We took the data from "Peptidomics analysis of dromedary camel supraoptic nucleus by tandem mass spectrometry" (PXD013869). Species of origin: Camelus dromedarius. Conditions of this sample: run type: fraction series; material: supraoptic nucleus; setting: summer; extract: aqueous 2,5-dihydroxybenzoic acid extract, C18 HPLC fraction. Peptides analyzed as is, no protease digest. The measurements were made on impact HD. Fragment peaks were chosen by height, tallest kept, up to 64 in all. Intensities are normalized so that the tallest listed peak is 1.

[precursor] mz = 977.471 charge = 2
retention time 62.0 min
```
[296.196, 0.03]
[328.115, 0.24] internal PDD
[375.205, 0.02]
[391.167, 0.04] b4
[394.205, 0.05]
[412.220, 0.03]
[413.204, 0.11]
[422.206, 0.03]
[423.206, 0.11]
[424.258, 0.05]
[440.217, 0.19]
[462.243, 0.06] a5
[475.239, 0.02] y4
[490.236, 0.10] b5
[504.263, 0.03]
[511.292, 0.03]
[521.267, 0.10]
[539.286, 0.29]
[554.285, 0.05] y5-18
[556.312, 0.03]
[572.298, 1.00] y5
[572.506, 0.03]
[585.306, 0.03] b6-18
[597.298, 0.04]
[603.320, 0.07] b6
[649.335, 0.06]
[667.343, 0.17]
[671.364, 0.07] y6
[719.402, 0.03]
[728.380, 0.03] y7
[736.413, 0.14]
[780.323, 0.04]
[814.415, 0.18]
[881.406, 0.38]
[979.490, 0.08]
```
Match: VSM(ox)GVISDGNSYGVPDDLL
Chance of being right: 90%
Other candidates: none found
Modified residues: oxidation on M3
Protein: Malate dehydrogenase (Cadr_000018231, A0A5N4D7Q9)
Position in protein: 267-285
Stretches of unproven order: V1-G4, S7-Y12, D16-L19